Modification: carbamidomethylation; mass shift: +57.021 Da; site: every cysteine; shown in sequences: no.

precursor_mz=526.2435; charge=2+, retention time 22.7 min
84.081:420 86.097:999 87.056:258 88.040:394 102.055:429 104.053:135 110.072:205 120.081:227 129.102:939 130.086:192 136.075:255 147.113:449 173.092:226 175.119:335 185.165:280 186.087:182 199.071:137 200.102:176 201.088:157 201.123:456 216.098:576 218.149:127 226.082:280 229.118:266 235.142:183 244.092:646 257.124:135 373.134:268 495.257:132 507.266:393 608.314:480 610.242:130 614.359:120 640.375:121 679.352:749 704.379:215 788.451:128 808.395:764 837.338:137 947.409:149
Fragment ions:
mz,ion
87.06,a1
102.06,immonium E
120.08,immonium F
175.12,y1
216.10,a2
226.08,b2-H2O
244.09,b2
373.13,b3
507.27,y4
608.31,y5
679.35,y6
808.40,y7
Match: NEEATGQFR (99%)
Monoisotopic mass: 1050.4730 Da
Backbone bonds with an ion: 5 of 8
Protein match: Cell adhesion molecule CEACAM5 (CEACAM5, P06731)
Observed mass: 1050.472 Da
Cleavage: one end was not made by the enzyme

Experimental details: Enzyme used for proteolysis: trypsin.